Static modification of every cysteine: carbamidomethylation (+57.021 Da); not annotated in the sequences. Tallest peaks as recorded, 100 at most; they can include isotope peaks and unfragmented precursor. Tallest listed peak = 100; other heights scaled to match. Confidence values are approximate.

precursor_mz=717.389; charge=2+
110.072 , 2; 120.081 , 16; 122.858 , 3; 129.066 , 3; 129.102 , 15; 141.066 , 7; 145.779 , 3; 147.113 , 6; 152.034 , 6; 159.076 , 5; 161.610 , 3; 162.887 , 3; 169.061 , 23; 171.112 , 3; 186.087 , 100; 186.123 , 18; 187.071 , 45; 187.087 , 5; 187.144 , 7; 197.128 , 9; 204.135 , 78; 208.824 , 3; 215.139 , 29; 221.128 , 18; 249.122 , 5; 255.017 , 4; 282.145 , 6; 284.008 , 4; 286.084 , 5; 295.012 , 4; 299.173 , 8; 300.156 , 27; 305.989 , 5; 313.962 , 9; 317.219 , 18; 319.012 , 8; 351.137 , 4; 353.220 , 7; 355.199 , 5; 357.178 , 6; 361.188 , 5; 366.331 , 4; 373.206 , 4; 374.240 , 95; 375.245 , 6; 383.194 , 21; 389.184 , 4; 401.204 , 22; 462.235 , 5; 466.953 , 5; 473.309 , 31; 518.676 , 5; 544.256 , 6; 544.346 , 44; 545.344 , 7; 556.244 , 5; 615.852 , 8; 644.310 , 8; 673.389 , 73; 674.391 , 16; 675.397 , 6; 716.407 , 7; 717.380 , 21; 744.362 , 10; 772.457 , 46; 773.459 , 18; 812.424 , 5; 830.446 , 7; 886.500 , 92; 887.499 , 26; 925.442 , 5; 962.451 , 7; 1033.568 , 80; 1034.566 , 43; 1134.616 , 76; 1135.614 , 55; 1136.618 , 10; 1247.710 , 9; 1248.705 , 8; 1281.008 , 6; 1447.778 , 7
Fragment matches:
ion	m/z
y4	374.240
y9	886.500
y10	1033.568
y2	204.135
y11	1134.616
y7	673.389
y11 M+1	1135.614
y8	772.457
b2	187.071
y6	544.346
y10 M+1	1034.566
y5	473.309
int(LT)	215.139
b3	300.156
y9 M+1	887.499
b2-H2O	169.061
b4	401.204
b4-H2O	383.194
y8 M+1	773.459
y3	317.219
y2-H2O	186.123
int(TF-CO)	221.128
y7 M+1	674.391
F immonium	120.081
y1-H2O	129.102
b7-NH3	744.362
y11 M+2	1136.618
int(LT-H2O)	197.128
y12	1247.710
b6-H2O	644.310
y12 M+1	1248.705
int(LT-CO)	187.144
int(EAVG)	357.178
y1	147.113
y7 M+2	675.397
y4 M+1	375.245
b3-H2O	282.145
a2	159.076
int(TF)	249.122
int(TFNV)	462.235
int(FNV)	361.188
a4	373.206
int(AV)	171.112
Top hit: GQ(deam)LTFNVEAVGIGK (confidence 0.99)
Modified residues: deamidation on Q2
Elemental formula: C64H104N16O21
Calculated mass: 1432.7562 Da
Precursor neutral mass: 1432.763 Da
Order not fixed by the main ion series: G1-Q2

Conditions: The sample analysed here came from Homo sapiens. The sample was digested using trypsin. Peptides were fragmented with HCD.